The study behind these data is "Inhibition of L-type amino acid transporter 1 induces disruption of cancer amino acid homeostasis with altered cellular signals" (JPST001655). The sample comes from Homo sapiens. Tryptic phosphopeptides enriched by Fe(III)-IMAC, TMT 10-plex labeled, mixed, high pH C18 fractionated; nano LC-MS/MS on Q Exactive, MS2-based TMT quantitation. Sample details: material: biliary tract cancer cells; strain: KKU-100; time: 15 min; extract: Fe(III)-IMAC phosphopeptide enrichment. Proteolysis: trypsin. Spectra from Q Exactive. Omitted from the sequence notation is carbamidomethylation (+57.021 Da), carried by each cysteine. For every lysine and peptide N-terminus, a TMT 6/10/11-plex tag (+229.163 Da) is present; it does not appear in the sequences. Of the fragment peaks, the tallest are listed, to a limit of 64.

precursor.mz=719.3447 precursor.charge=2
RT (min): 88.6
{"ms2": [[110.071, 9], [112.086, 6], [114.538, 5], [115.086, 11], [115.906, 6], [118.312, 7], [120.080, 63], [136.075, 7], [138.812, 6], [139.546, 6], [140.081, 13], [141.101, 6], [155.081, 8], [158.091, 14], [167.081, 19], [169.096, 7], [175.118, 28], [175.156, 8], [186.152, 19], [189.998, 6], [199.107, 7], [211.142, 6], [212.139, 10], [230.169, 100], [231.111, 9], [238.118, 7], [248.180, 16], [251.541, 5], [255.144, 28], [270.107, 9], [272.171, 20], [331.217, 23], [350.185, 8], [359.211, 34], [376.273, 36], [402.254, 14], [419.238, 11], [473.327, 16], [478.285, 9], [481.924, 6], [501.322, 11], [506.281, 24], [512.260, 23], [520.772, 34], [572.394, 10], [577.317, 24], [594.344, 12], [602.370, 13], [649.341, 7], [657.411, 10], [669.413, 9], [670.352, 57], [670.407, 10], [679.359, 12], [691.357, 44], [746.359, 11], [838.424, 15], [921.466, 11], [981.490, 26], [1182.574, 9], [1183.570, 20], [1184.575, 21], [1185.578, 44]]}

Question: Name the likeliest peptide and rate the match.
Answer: EFANFT[Phospho]FPR
Match confidence: almost certain, 99%

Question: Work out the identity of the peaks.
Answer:
- imm R-17, 112.086
- imm F, 120.080
- y1-17, 158.091
- y1, 175.118
- intact tag, 230.169
- y2-17, 255.144
- y2, 272.171
- a1, 331.217
- b1, 359.211
- y3, 419.238
- a2, 478.285
- b2, 506.281
- b3, 577.317
- y5-98, 649.341
- precursor-98^2, 670.352
- b4, 691.357
- b5, 838.424
- b6-98, 921.466
- y8-98, 981.490

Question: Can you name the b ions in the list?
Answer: b1, b2, b3, b4 and b5.

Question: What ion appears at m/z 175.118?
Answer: What appears at m/z 175.118 is y1, namely the last residue (R), charge 1+.